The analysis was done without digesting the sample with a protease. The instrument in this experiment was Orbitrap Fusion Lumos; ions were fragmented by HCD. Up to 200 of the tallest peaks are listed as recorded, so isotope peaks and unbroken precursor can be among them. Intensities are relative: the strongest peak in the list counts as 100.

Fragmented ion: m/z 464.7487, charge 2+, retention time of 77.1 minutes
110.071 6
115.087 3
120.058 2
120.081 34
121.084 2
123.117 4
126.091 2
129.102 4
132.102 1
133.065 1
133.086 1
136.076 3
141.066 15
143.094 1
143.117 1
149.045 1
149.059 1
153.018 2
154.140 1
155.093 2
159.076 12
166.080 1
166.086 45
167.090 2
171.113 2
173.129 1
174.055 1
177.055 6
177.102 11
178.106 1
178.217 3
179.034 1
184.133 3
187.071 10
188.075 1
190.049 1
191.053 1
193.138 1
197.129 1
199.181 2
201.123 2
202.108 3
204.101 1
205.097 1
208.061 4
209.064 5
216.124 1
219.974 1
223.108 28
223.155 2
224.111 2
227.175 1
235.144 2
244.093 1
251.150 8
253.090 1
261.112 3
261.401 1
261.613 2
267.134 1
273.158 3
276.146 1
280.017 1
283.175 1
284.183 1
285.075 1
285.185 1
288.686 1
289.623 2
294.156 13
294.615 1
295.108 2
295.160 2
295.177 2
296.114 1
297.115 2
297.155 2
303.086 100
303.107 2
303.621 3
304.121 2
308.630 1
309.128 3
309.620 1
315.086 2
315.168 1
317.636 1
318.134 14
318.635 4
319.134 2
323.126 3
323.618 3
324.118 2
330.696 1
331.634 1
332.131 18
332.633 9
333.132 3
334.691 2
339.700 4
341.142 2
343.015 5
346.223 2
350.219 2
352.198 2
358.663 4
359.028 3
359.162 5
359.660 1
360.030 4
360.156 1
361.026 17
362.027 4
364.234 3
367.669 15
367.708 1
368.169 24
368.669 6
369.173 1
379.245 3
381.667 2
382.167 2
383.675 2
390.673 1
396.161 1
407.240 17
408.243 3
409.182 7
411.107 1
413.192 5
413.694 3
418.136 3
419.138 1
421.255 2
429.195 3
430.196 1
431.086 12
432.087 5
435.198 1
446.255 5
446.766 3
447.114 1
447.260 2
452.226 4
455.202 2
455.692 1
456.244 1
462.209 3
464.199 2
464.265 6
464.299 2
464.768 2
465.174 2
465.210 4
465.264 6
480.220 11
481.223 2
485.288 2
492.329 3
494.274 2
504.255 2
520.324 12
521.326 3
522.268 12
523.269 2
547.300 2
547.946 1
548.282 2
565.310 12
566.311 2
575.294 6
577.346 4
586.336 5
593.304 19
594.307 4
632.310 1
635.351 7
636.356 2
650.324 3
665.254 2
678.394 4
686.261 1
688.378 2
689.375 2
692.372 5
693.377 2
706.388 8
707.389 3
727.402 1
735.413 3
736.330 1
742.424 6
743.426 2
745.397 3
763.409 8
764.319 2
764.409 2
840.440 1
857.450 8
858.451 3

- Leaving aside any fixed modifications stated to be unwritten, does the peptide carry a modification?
  No, nothing to report.

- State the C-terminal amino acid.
  F (phenylalanine).

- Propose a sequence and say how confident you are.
  ADGVHLLGF
Est. probability: 99%

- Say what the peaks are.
  166.086 (y1), 223.108 (y2), 586.336 (y5), 742.424 (y7), 857.450 (y8), 187.071 (b2), 244.093 (b3), 480.220 (b5), 593.304 (b6), 297.155 (b6^2+), 706.388 (b7), 763.409 (b8), 205.097 (y2-H2O), 462.209 (b5-H2O), 575.294 (b6-H2O), 688.378 (b7-H2O), 745.397 (b8-H2O), 159.076 (a2), 452.226 (a5), 565.310 (a6), 678.394 (a7), 735.413 (a8), 294.156 (int(GVH)), 350.219 (int(VHL)), 364.234 (int(HLL)), 407.240 (int(GVHL)), 409.182 (int(DGVH)), 421.255 (int(HLLG)), 110.071 (imm. H), 120.081 (imm. F), 121.084 (imm. F 13C), 167.090 (y1 13C), 188.075 (b2 13C), 224.111 (y2 13C), 295.160 (int(GVH) 13C), 408.243 (int(GVHL) 13C), 481.223 (b5 13C), 566.311 (a6 13C), 594.307 (b6 13C), 689.375 (b7-H2O 13C), 707.389 (b7 13C), 743.426 (y7 13C), 764.409 (b8 13C), 858.451 (y8 13C)

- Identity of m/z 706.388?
  The peak at m/z 706.388 belongs to b7, i.e. the first 7 residues (ADGVHLL), charge 1+.

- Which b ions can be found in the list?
  b2, b3, b5, b6, b7 and b8.

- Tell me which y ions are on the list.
  y1, y2, y5, y7 and y8.